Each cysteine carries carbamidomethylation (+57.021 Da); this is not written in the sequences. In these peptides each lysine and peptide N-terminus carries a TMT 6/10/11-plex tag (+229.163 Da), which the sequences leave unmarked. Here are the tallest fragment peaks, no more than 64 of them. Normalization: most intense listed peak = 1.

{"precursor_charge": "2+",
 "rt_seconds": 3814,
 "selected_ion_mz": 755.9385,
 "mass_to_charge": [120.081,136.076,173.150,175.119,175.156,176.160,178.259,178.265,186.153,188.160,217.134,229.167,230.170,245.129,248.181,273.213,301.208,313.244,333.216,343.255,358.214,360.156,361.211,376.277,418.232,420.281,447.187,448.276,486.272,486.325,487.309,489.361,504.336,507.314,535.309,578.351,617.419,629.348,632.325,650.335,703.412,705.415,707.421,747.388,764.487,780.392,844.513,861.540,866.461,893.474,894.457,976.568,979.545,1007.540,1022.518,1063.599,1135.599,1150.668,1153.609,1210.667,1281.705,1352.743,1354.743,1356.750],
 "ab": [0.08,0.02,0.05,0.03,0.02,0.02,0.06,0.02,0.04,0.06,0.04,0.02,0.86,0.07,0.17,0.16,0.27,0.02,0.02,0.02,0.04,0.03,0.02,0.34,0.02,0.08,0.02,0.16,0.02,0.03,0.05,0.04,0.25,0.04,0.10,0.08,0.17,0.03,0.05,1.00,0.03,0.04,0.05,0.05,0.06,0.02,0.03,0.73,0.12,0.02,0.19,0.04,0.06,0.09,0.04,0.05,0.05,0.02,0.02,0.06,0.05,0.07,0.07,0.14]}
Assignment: AFSDPFIQK
Match confidence: 99%
Mods: only the fixed ones; Precursor mass error: +1.8 ppm; Share of listed intensity explained: 80%; Bond coverage: 8 of 8; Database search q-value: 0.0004; Precursor neutral mass: 1509.862 Da
Peak assignments: Imm-F at 120.081, internal PF-CO at 217.134, intact tag at 230.170, internal PF at 245.129, a1 at 273.213, b1 at 301.208, internal PFI at 358.214, internal DPF at 360.156, y1 at 376.277, a2 at 420.281, internal FSDP at 447.187, b2 at 448.276, internal PFIQ at 486.272, y2-H2O at 486.325, y2-NH3 at 487.309, y2 at 504.336, a3 at 507.314, b3 at 535.309, y3 at 617.419, b4-H2O at 632.325, b4 at 650.335, b5 at 747.388, y4 at 764.487, y5-NH3 at 844.513, y5 at 861.540, a6 at 866.461, b6 at 894.457, y6 at 976.568, a7 at 979.545, b7 at 1007.540, y7 at 1063.599, b8 at 1135.599, y8 at 1210.667

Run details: This sample is of Cricetulus griseus origin. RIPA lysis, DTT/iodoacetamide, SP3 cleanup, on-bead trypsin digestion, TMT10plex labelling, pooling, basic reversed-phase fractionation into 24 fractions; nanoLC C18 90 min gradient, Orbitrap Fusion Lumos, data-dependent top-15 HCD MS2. Conditions of this sample: tmt channels: CHO-K1-IgG cells, CHL-YN-IgG cells, lung tissue (triplicates); fraction: 24. Proteins were subjected to digestion with trypsin. Mass spectrometer Orbitrap Fusion Lumos, fragmentation HCD.